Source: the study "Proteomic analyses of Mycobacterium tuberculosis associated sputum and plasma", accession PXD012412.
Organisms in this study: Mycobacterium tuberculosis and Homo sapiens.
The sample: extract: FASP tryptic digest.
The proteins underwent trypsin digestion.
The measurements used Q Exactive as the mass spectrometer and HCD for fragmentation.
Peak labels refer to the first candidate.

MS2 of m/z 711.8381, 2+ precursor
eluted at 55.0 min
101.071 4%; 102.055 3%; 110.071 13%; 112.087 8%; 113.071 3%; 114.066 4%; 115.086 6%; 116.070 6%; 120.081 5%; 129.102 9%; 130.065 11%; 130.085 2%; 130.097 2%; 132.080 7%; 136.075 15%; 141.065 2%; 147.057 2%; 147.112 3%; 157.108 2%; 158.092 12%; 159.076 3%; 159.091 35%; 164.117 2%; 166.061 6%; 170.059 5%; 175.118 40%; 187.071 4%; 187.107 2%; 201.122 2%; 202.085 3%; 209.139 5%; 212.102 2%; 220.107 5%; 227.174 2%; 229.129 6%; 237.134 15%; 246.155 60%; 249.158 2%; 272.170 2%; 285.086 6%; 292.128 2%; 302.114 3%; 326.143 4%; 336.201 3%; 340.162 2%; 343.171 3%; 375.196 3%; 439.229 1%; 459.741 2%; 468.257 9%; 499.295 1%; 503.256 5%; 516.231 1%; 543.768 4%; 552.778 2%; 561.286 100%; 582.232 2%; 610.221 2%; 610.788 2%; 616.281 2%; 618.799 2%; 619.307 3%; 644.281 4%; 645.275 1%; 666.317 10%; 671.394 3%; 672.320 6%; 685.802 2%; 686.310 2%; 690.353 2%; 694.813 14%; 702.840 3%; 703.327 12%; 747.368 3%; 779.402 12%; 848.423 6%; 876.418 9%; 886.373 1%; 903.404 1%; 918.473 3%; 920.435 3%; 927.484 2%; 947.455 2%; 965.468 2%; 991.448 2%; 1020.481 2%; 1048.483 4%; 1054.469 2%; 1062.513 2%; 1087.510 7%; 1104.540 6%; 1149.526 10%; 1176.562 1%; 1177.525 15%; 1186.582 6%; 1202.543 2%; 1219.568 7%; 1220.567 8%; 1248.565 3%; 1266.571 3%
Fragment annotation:
175.118  y1 +R
246.155  y2 +A
375.196  y3 +E
503.256  y4 +Q
666.317  y5 +Y
779.402  y6 +L
468.257  y7^2 +R
561.286  y9^2 +GE
618.799  y10^2 +D
302.114  b2 +WD
644.281  b5 +GER
920.435  b7 +LY
1048.483  b8 +Q
1177.525  b9 +E
1248.565  b10 +A
157.108  y1-18
158.092  y1-17
229.129  y2-17
918.473  y7-17
459.741  y7-17^2
1104.540  y9-17
552.778  y9-17^2
1219.568  y10-17
903.404  b7-17
516.231  b8-17^2
616.281  b10-17^2
1020.481  a8
1149.526  a9
1220.567  a10
702.840  precursor-18^2
703.327  precursor-17^2
159.076  internal-GE-28
187.071  internal-GE
292.128  internal-YQ
343.171  internal-GER
101.071  imm. Q
102.055  imm. E
112.087  imm. R-17
136.075  imm. Y
159.091  imm. W
Shortlist:
  WDGERLYQEAR, probability 99%
Modifications: none | Mass error: -5.0 ppm | Backbone bonds with an ion: 9 of 10 | From protein: Myeloperoxidase (MPO, P05164) | Position in protein: 437-447 | Protein's organism: Homo sapiens | Residues whose order the peaks leave open: G3-E4